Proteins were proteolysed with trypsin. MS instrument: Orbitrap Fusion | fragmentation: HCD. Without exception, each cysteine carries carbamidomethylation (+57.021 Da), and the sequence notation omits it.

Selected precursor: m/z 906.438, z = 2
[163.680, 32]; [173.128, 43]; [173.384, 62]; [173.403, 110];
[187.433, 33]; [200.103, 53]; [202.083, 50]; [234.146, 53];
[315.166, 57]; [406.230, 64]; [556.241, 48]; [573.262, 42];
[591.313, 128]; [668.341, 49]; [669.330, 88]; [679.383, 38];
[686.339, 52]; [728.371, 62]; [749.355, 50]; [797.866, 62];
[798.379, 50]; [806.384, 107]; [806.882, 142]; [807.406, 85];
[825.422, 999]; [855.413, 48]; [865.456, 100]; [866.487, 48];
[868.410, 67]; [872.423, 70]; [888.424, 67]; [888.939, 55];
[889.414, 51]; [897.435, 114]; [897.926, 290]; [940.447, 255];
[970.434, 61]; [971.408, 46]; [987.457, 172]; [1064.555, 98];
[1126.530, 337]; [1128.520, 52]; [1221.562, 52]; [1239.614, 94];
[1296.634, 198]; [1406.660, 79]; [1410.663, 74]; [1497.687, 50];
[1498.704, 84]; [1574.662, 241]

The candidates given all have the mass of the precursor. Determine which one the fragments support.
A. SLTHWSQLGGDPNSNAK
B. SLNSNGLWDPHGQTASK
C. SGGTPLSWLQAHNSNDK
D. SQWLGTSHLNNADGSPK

Answer B: SLNSNGLWDPHGQTASK. A count of matched b and y ions gives 2 for A, 20 for B, 1 for C and 1 for D.

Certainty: high, 99%
What each peak is: a2+ 173.128, internal-NS 202.083, y2+ 234.146, b3+ 315.166, y4+ 406.230, b6-NH3+ 556.241, b6+ 573.262, y6+ 591.313, b7-H2O+ 668.341, b7-NH3+ 669.330, b7+ 686.339, y7+ 728.371, y14++ 749.355, y15-NH3++ 797.866, y15++ 806.384, y15++ M+1 806.882, y8-H2O+ 807.406, y8+ 825.422, b8-NH3+ 855.413, b8+ 872.423, precursor-H2O++ 897.435, precursor-NH3++ 897.926, y9+ 940.447, b9-NH3+ 970.434, b9+ 987.457, y10+ 1126.530, b11+ 1221.562, y11+ 1239.614, y12+ 1296.634, b13+ 1406.660, y13+ 1410.663, y14+ 1497.687